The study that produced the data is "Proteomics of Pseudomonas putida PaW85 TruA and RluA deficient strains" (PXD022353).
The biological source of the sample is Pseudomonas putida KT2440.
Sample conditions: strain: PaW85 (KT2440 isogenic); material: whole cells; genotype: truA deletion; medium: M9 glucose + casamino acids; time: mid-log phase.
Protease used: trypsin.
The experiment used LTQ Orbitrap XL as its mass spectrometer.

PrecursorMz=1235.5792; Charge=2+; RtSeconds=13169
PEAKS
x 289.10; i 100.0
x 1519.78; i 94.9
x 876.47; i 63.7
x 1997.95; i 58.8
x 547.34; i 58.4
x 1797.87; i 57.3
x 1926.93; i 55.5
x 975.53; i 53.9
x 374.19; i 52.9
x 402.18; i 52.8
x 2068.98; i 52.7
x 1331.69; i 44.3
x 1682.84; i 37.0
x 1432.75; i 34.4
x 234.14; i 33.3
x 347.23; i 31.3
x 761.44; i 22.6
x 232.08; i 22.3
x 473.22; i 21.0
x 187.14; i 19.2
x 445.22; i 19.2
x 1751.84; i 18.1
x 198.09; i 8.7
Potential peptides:
1. AC[Carbamidomethyl]GIAAEDYSTDQLVDDVSLLSK (prob. 90%)
Calculated monoisotopic mass: 2469.1581 Da | Precursor error: -5.8 ppm | Share of listed intensity explained: 95% | Observed mass: 2469.144 Da | Order not fixed by the main ion series: A1-C2, D12-L14, D17-V18, S19-L20, S22-K23
Interpreted peaks: {"232.08": "b2", "234.14": "y2", "289.10": "b3", "347.23": "y3", "374.19": "a4", "402.18": "b4", "445.22": "a5", "473.22": "b5", "547.34": "y5", "761.44": "y7", "876.47": "y8", "975.53": "y9", "1331.69": "y12", "1432.75": "y13", "1519.78": "y14", "1682.84": "y15", "1797.87": "y16", "1926.93": "y17", "1997.95": "y18", "2068.98": "y19"}